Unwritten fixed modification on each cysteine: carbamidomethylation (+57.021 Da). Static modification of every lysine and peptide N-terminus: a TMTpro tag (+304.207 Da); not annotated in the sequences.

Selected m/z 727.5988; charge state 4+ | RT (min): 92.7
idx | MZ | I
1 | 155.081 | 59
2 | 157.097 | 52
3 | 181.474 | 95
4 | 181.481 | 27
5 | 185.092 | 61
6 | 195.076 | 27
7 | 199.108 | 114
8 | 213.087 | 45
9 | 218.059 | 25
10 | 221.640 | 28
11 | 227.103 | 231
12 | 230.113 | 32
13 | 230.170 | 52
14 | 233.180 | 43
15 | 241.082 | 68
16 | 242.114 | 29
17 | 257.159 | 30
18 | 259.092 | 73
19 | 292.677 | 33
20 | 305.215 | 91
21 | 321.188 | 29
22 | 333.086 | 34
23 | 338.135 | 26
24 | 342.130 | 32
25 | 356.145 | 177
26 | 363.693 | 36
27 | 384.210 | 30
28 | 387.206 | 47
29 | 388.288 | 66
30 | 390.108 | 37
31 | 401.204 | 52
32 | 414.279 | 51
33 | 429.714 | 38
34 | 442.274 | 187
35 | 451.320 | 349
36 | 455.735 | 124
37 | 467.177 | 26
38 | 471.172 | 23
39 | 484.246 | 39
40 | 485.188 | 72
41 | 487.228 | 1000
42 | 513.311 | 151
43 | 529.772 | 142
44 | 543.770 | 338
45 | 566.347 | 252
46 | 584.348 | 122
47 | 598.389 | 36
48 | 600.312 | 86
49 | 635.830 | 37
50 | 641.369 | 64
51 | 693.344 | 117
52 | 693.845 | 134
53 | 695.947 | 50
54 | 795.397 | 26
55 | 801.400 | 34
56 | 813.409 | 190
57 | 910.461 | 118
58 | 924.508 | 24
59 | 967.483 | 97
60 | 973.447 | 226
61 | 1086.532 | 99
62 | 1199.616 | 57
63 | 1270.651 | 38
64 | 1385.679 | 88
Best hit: HAAGCGDIIADPEEEAGPSCDK (confidence 0.99)
Protein match: Isoform 2 of APC membrane recruitment protein 2 (Amer2, Q8CCJ4-2); Position in protein: 252-273; Measured neutral mass: 2906.366 Da; Residues whose order the peaks leave open: P12-A16
Peak labels:
451.32: y1
566.35: y2
363.69: y3^2
813.41: y4
910.46: y5
455.74: y5^2
967.48: y6
484.25: y6^2
442.27: b1
221.64: b1^2
513.31: b2
257.16: b2^2
584.35: b3
292.68: b3^2
641.37: b4
321.19: b4^2
801.40: b5
401.20: b5^2
429.71: b6^2
973.45: b7
487.23: b7^2
1086.53: b8
543.77: b8^2
1199.62: b9
600.31: b9^2
1270.65: b10
635.83: b10^2
1385.68: b11
693.34: b11^2
795.40: y4-H2O
414.28: a1
155.08: int GP
157.10: int PS-CO
185.09: int PS
199.11: int PE-CO
213.09: int DP
218.06: int GC
227.10: int PE
241.08: int EE-H2O
242.11: int GPS
259.09: int EE
333.09: int CGD
338.14: int PEE-H2O
342.13: int DPE
356.15: int PEE
390.11: int GCGD
471.17: int DPEE
485.19: int PEEE
305.22: intact tag
693.85: b11^2 M+1

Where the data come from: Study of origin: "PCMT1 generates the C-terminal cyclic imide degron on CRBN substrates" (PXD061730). The study covers Homo sapiens and Mus musculus. Proteins were proteolysed with trypsin. The measurements used Orbitrap Eclipse as the mass spectrometer and HCD for fragmentation.